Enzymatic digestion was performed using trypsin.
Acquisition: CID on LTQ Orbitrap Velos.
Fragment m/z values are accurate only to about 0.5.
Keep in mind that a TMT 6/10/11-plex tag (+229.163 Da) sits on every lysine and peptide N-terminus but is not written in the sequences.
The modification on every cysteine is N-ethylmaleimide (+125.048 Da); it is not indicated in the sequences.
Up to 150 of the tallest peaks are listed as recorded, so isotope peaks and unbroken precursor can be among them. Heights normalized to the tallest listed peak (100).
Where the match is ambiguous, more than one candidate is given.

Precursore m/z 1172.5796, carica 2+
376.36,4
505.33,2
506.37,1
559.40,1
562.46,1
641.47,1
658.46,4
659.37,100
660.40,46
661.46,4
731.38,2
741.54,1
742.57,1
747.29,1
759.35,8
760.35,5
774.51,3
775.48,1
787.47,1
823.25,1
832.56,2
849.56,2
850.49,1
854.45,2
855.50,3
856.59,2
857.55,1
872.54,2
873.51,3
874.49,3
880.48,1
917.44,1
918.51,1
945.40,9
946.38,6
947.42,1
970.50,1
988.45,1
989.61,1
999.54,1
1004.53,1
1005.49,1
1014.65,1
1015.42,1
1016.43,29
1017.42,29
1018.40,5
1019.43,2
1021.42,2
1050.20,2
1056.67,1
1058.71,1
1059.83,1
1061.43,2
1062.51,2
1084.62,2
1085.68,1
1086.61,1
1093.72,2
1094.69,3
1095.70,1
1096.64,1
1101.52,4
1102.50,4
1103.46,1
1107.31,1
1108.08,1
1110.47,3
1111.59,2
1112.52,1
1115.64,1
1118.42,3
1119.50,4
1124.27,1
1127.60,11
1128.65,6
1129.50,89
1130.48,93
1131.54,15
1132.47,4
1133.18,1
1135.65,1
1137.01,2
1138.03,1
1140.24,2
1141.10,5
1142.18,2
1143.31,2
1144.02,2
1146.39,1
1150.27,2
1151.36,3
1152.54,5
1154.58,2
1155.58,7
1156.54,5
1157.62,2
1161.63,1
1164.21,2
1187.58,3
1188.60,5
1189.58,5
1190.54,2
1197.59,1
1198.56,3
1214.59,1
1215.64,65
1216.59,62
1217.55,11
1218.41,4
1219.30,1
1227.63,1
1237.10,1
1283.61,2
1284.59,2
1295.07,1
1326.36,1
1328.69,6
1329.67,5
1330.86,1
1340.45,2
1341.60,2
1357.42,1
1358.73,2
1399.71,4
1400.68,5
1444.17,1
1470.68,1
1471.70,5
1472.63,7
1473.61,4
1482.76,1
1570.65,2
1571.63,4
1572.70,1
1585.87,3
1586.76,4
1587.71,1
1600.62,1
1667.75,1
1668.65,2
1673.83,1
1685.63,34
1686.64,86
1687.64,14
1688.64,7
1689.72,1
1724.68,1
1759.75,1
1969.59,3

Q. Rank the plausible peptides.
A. DCGEWAIPGGMVDPGEK
Probability: 0.99
Runners-up: none found

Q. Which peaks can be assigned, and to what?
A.
mz,ion
376.36,y1
505.33,y2
659.37,y4
774.51,y5
873.51,y6
1061.43,y8
1118.42,y9
1215.64,y10
1328.69,y11
1399.71,y12
1585.87,y13
759.35,b4
945.40,b5
1016.43,b6
1129.50,b7
1471.70,b11
1570.65,b12
1685.63,b13
855.50,y6-H2O
506.37,y2 13C
660.40,y4 13C
760.35,b4 13C
775.48,y5 13C
856.59,y6-H2O 13C
946.38,b5 13C
1216.59,y10 13C
1329.67,y11 13C

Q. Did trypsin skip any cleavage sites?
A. No site was missed.